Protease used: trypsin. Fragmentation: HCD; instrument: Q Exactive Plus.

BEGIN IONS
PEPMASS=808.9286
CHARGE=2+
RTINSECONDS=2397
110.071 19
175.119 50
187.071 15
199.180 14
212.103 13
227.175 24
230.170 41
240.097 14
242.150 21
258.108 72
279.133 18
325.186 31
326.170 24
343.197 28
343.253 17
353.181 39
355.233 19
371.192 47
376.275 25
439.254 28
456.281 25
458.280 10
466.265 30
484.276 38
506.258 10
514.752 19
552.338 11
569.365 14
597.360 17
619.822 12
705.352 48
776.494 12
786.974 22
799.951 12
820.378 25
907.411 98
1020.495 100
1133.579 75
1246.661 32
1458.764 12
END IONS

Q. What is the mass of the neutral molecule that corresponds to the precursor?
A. 1615.843 Da, obtained as 2 × (m/z − 1.00728).

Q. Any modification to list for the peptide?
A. No, nothing to report.

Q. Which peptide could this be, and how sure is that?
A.
#1 EGALLLLSDSTNVER 0.99

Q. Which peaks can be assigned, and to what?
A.
- 1020.495: y9
- 907.411: y8
- 1133.579: y10
- 258.108: b3
- 175.119: y1
- 705.352: y6
- 371.192: b4
- 353.181: b4-H2O
- 484.276: b5
- 1246.661: y11
- 466.265: b5-H2O
- 343.197: a4
- 456.281: a5
- 820.378: y7
- 227.175: int LL
- 242.150: int GAL
- 355.233: int GALL
- 597.360: b6
- 187.071: b2
- 569.365: a6
- 199.180: int LL-CO
- 240.097: b3-H2O

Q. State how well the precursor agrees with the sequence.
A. Taking 808.9281 as the calculated m/z, the error equals +0.6 ppm.

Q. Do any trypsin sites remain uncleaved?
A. None.

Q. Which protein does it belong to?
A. Ribonuclease J (rnj, A0ABX6NHR6), residues 186 to 200.

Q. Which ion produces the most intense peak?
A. The annotation at m/z 1020.495 is y9, which stands for the last 9 residues (LSDSTNVER), charge 1+.